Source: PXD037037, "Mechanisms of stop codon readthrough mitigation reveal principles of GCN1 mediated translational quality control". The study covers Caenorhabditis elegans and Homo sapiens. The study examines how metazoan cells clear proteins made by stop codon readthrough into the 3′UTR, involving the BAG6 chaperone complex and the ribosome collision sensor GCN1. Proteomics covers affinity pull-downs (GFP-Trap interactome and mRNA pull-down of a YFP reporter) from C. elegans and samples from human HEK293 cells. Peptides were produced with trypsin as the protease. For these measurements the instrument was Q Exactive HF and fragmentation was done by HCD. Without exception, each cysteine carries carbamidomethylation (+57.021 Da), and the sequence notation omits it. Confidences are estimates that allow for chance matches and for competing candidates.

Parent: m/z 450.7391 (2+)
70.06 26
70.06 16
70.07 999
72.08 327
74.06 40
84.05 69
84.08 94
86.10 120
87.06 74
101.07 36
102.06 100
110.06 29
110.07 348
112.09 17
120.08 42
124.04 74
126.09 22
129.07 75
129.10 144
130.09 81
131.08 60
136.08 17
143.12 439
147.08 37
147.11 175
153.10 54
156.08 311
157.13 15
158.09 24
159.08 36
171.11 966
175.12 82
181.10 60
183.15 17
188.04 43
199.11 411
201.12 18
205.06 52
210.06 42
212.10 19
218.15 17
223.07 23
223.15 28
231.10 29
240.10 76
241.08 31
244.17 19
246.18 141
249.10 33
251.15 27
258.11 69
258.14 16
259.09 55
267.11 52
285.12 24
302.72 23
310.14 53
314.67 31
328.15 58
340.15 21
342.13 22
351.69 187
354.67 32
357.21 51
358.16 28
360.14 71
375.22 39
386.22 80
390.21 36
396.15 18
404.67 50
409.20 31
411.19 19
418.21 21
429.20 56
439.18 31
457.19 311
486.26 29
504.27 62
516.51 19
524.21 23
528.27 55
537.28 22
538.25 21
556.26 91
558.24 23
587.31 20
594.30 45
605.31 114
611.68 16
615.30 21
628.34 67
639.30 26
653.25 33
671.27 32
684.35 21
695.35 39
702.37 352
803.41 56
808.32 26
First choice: PTPTEEVK
Confidence: secure, 99%
Mods: none; Molecular formula: C39H65N9O15; Calculated mass: 899.4600 Da; Mass error: +4.0 ppm; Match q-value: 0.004; Precursor neutral mass: 899.464 Da; Order not fixed by the main ion series: none
Ion assignments:
70.07 Imm-P
171.11 a2
199.11 b2
702.37 y6
72.08 Imm-V
457.19 PTEE internal
351.69 y6 2+
147.11 y1
129.10 y1-H2O
246.18 y2
605.31 y5
102.06 Imm-E
84.08 Imm-K-NH3
556.26 PTEEV internal
130.09 y1-NH3
360.14 TEE internal
84.05 Imm-E-H2O
504.27 y4
181.10 b2-H2O
328.15 PTE internal
429.20 TPTE internal
803.41 y7
259.09 EE internal
310.14 PTE-H2O internal
357.21 y3-H2O
74.06 Imm-T
375.22 y3
241.08 EE-H2O internal
486.26 y4-H2O
231.10 TE internal
358.16 EEV internal
342.13 TEE-H2O internal
684.35 y6-H2O
340.15 EEV-H2O internal